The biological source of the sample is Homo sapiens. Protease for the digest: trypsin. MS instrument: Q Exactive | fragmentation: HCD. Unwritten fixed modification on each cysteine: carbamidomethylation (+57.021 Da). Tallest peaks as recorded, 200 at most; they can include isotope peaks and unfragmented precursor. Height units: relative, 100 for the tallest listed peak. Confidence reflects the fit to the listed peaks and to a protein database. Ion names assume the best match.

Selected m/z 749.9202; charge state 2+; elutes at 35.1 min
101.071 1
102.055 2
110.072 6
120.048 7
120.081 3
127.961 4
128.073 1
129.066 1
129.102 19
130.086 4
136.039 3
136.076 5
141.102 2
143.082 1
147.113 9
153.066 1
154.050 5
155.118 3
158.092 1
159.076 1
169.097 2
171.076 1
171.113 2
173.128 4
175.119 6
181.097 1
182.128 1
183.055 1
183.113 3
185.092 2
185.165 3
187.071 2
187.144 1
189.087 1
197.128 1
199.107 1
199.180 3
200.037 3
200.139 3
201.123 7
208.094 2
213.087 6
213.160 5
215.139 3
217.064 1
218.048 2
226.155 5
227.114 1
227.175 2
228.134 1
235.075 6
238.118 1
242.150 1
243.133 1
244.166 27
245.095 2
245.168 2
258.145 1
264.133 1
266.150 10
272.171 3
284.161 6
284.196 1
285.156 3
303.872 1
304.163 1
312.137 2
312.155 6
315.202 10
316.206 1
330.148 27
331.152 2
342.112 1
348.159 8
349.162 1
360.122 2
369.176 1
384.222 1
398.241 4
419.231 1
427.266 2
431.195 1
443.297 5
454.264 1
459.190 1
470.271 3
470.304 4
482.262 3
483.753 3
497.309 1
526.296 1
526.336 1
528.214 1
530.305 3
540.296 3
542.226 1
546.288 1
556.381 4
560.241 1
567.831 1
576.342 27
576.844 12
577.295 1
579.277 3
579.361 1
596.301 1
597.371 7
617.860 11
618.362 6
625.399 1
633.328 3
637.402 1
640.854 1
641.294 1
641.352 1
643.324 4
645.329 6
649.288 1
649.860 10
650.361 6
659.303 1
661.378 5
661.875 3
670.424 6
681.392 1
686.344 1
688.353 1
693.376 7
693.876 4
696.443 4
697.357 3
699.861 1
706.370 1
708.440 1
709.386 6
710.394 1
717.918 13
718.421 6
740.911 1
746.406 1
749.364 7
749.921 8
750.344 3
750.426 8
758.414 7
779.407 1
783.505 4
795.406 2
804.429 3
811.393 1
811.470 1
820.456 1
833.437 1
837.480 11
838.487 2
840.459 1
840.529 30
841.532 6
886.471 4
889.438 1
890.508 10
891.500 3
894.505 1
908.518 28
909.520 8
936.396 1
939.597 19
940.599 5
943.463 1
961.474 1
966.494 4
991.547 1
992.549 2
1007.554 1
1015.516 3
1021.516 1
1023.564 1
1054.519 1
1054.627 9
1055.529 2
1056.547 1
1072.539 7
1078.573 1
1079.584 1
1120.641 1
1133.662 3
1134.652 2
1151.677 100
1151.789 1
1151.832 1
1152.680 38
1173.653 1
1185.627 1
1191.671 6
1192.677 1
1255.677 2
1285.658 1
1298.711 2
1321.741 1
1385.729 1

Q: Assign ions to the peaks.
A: 147.113 y1 +K, 244.166 y2 +P, 315.202 y3 +A, 443.297 y4 +K, 556.381 y5 +L, 670.424 y6 +N, 783.505 y7 +L, 840.529 y8 +G, 939.597 y9 +V, 470.304 y9²⁺, 1054.627 y10 +D, 1151.677 y11 +P, 576.342 y11²⁺, 1298.711 y12 +M[+15.9949], 649.860 y12²⁺, 693.376 y13²⁺ +S, 201.123 b2 +IS, 348.159 b3 +M[+15.9949], 560.241 b5 +PD, 659.303 b6 +V, 943.463 b9 +GLN, 1056.547 b10 +L, 1255.677 b12 +KA, 129.102 y1-H2O, 130.086 y1-NH3, 226.155 y2-H2O, 1133.662 y11-H2O, 567.831 y11-NH3²⁺, 617.860 y12-CH4SO²⁺, 640.854 y12-H2O²⁺, 1321.741 y13-CH4SO, 661.378 y13-CH4SO²⁺, 183.113 b2-H2O, 284.161 b3-CH4SO, 330.148 b3-H2O, 542.226 b5-H2O, 641.294 b6-H2O, 1120.641 b11-CH4SO, 1191.671 b12-CH4SO, 173.128 a2, 717.918 parent-CH4SO²⁺, 740.911 parent-H2O²⁺, 749.921 parent²⁺, 141.102 int(AP-CO), 169.097 int(AP), 171.113 int(GL), 185.092 int(PD-CO), 200.139 int(KA), 213.087 int(PD), 217.064 int(SM[+15.9949]-H2O), 228.134 int(LN), 235.075 int(SM[+15.9949]), 245.095 int(M[+15.9949]P), 285.156 int(GLN), 312.155 int(PDV), 360.122 int(M[+15.9949]PD), 369.176 int(PDVG), 384.222 int(VGLN), 398.241 int(GLNL), 427.266 int(NLKA), 459.190 int(M[+15.9949]PDV), 482.262 int(PDVGL), 596.301 int(PDVGLN), 245.168 y2 iso1, 316.206 y3 iso1, 331.152 b3-H2O iso1, 349.162 b3 iso1, 576.844 y11²⁺ iso1, 618.362 y12-CH4SO²⁺ iso1, 641.352 y12-H2O²⁺ iso1, 650.361 y12²⁺ iso1, 661.875 y13-CH4SO²⁺ iso1, 693.876 y13²⁺ iso1, 718.421 parent-CH4SO²⁺ iso1, 750.426 parent²⁺ iso1, 841.532 y8 iso1, 940.599 y9 iso1, 1152.680 y11 iso1, 1192.677 b12-CH4SO iso1

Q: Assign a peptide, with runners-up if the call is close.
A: ISM[+15.9949]PDVGLNLKAPK
ID confidence: 99%

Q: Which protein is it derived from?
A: Neuroblast differentiation-associated protein AHNAK (AHNAK, Q09666), residues 1579 to 1592.

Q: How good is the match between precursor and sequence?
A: Compared with the calculated m/z (749.9185), the error amounts to +2.2 ppm.

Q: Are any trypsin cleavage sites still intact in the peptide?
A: Total missed: 1 (after K11).

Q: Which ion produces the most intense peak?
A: The ion at m/z 1151.677 is y11, corresponding to the last 11 residues (PDVGLNLKAPK), charge 1+.